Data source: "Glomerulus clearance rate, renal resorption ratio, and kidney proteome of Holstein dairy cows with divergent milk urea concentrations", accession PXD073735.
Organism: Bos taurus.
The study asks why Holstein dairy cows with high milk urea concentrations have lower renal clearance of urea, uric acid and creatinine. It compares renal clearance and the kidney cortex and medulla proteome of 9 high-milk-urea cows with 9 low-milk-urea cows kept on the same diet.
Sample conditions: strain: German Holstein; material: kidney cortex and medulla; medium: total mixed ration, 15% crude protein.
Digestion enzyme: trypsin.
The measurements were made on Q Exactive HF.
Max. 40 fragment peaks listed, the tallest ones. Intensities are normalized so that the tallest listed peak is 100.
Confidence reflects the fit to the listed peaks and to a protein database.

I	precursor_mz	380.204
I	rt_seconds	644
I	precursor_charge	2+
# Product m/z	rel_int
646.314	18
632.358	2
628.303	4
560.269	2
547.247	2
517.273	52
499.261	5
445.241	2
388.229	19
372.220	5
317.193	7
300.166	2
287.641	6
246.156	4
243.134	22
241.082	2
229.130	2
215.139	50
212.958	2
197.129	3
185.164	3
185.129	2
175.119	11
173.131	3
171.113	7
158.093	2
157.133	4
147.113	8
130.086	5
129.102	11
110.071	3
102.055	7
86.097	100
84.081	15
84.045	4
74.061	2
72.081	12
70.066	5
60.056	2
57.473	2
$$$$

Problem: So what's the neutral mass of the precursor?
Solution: 758.393 Da, found by subtracting 1.00728 from the m/z and multiplying the difference by 2.

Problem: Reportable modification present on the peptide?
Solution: Modifications to report: none.

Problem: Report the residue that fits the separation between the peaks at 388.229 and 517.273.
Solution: gap=129.044; residue=glutamate (E); residue mass=129.043

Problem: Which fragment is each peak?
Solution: 175.12 -> y1 +R, 246.16 -> y2 +A, 317.19 -> y3 +A, 388.23 -> y4 +A, 517.27 -> y5 +E, 646.31 -> y6 +E, 243.13 -> b2 +LE, 158.09 -> y1-NH3, 229.13 -> y2-NH3, 300.17 -> y3-NH3, 499.26 -> y5-H2O, 628.30 -> y6-H2O, 215.14 -> a2, 84.05 -> imm. E-H2O, 86.10 -> imm. L/I, 102.06 -> imm. E

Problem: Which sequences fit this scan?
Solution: LEEAAAR
Chance of being right: 0.99
Not ruled out: none found

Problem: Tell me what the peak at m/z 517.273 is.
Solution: m/z 517.273 is due to y5, that is, the last 5 residues (EAAAR), charge 1+.